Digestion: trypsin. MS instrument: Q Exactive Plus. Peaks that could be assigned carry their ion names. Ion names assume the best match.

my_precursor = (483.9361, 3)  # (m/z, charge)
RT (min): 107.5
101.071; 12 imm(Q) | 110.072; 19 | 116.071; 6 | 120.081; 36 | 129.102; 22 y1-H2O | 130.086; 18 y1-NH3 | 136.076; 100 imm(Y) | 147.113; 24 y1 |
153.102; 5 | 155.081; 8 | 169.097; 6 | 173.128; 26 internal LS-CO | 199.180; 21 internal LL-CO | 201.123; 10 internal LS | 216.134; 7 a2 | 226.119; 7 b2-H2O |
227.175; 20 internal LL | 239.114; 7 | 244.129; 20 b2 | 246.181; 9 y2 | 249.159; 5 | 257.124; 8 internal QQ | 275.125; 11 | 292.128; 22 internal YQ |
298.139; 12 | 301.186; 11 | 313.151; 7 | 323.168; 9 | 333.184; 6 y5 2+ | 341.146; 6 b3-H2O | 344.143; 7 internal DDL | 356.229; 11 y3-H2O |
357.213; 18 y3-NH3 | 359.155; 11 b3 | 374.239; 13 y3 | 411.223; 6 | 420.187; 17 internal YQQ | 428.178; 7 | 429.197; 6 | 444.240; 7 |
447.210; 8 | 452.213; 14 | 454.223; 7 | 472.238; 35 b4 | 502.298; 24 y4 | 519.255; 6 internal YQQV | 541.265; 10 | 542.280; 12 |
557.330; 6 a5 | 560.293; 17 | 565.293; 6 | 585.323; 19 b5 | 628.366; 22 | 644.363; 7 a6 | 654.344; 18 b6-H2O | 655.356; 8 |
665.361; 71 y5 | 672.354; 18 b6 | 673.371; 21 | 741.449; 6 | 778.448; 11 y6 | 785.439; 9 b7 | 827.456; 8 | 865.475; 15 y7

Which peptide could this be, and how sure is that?
KDDLLSLYQQVK
Assignment confidence: 0.99

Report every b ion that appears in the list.
b2, b3, b4, b5, b6 and b7.